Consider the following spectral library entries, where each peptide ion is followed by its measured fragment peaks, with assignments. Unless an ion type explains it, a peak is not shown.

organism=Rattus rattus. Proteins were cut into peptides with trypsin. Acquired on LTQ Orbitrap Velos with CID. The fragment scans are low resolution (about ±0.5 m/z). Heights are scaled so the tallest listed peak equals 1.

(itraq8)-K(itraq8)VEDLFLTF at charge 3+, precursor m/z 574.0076
pico m/z 166.16, int. 0.04 (y(1))
pico m/z 267.18, int. 0.15 (y(2))
pico m/z 362.30, int. 0.05 (y(3)-H2O)
pico m/z 380.30, int. 0.03 (y(3))
pico m/z 418.78, int. 0.03 (b(2)^2)
pico m/z 509.43, int. 0.03 (y(4)-H2O)
pico m/z 527.24, int. 0.03 (y(4))
pico m/z 540.91, int. 0.12 (b(4)^2)
pico m/z 597.52, int. 0.21 (b(5)^2)
pico m/z 671.07, int. 0.38 (b(6)^2)
pico m/z 727.65, int. 1.00 (b(7)^2)
pico m/z 769.19, int. 0.25 (b(8)-H2O^2)
pico m/z 778.20, int. 0.77 (b(8)^2)
Est. probability: 99%